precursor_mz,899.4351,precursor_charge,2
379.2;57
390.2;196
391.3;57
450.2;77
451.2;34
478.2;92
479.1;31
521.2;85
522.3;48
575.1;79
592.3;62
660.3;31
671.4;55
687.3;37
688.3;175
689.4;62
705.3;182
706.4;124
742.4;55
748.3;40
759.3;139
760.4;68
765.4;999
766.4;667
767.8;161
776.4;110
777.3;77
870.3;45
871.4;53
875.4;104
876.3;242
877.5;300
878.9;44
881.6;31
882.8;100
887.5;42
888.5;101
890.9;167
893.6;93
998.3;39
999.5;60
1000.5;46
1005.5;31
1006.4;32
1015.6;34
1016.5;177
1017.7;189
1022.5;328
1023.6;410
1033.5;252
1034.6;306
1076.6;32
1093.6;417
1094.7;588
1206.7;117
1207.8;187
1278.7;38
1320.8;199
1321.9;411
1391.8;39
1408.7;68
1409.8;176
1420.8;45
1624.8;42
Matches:
1. YTNVNLAEQPFMSQR: 0.99
Mods: none; Formula: C78H120N22O25S; Calculated mass: 1796.8516 Da; Matched intensity: 52%; Bonds covered: 10 of 14; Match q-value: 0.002; Measured neutral mass: 1796.856 Da; Order taken from the database: Y1-T2, P10-F11, S13-R15
Fragment assignments:
379.2;57 b3
390.2;196 y3
391.3;57 y3 isotope
450.2;77 a4
451.2;34 none
478.2;92 b4
479.1;31 b4 isotope
521.2;85 y4
522.3;48 none
575.1;79 b5-NH3
592.3;62 b5
660.3;31 none
671.4;55 none
687.3;37 b6-H2O
688.3;175 b6-NH3
689.4;62 b6-NH3 isotope
705.3;182 b6
706.4;124 none
742.4;55 none
748.3;40 none
759.3;139 b7-NH3
760.4;68 b7-NH3 isotope
765.4;999 y6
766.4;667 none
767.8;161 y13++
776.4;110 b7
777.3;77 none
870.3;45 none
871.4;53 none
875.4;104 y7-H2O
876.3;242 y7-NH3
877.5;300 none
878.9;44 none
881.6;31 none
882.8;100 none
887.5;42 b8-H2O
888.5;101 b8-NH3
890.9;167 none
893.6;93 y7
998.3;39 none
999.5;60 none
1000.5;46 none
1005.5;31 none
1006.4;32 none
1015.6;34 b9-H2O
1016.5;177 b9-NH3
1017.7;189 none
1022.5;328 y8
1023.6;410 none
1033.5;252 b9
1034.6;306 none
1076.6;32 y9-NH3
1093.6;417 y9
1094.7;588 none
1206.7;117 y10
1207.8;187 none
1278.7;38 none
1320.8;199 y11
1321.9;411 none
1391.8;39 b12-NH3
1408.7;68 b12
1409.8;176 none
1420.8;45 none
1624.8;42 none

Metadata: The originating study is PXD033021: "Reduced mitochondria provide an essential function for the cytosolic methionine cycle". The sample originates from Paratrimastix pyriformis. The sample: material: cells; tmt channels: differential centrifugation subcellular fractions (LOPIT). Digest: trypsin. The mass spectrometer used was Orbitrap Fusion, with CID as the fragmentation method. Fragments were measured at unit resolution, so match them within 0.5 m/z.